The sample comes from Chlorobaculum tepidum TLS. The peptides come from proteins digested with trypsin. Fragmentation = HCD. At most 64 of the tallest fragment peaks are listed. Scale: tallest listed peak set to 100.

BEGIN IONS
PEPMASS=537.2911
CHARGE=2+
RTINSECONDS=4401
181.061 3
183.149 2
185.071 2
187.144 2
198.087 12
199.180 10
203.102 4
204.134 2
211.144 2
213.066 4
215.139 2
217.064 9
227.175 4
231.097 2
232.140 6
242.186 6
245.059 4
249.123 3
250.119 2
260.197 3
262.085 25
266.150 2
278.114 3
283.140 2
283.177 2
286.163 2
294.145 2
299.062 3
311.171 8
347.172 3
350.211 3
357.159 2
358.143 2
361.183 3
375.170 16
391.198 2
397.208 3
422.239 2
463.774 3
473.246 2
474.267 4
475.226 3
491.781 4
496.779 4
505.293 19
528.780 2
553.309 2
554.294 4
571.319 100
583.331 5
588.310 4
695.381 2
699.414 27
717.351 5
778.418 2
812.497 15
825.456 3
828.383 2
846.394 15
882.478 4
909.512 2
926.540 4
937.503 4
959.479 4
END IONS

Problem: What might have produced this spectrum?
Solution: M[+15.9949]NLKPLADR
Posterior probability: 0.99

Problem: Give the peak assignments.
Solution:
- y5+, 571.319
- y6+, 699.414
- b2+, 262.085
- precursor-CH4SO++, 505.293
- b3+, 375.170
- y7+, 812.497
- b2-CH4SO+, 198.087
- b3-CH4SO+, 311.171
- internal-LK, 242.186
- y8+, 926.540
- y5-NH3+, 554.294
- y4+, 474.267
- b2-NH3+, 245.059
- y3+, 361.183
- internal-PLAD, 397.208
- a3+, 347.172
- y6++, 350.211
- y8++, 463.774
- y5-H2O+, 553.309
- internal-PL, 211.144
- b3-NH3+, 358.143
- y8-NH3+, 909.512
- b3-H2O+, 357.159
- internal-PL-CO, 183.149
- y5++, 286.163
- precursor-NH3++, 528.780

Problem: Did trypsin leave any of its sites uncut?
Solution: Zero missed sites.

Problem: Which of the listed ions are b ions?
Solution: b2 and b3.